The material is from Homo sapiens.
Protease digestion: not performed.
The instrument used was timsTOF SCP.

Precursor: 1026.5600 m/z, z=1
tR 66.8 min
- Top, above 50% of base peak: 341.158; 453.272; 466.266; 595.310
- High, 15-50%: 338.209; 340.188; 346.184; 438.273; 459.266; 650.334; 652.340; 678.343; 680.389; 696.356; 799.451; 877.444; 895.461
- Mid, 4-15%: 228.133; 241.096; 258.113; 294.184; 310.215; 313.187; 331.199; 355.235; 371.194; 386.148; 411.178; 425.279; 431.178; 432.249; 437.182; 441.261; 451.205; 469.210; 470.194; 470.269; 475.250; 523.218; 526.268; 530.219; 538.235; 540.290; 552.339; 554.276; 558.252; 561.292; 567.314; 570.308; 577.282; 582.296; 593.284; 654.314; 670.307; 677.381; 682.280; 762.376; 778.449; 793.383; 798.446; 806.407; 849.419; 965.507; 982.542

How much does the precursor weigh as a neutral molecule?
By the relation M = (m/z − 1.00728) × 1, M is 1025.553 Da.

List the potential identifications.
(pyro)-QLLQETQAL, probability 99%

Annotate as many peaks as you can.
310.22 (a3+), 313.19 (y3-H2O+), 331.20 (y3+), 338.21 (b3+), 355.24 (internal LLQ), 371.19 (internal LQE), 432.25 (y4+), 438.27 (a4+), 466.27 (b4+), 561.29 (y5+), 567.31 (a5+), 595.31 (b5+), 678.34 (b6-H2O+), 696.36 (b6+), 806.41 (b7-H2O+), 877.44 (b8-H2O+), 895.46 (b8+)

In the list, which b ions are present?
b3, b4, b5, b6 and b8.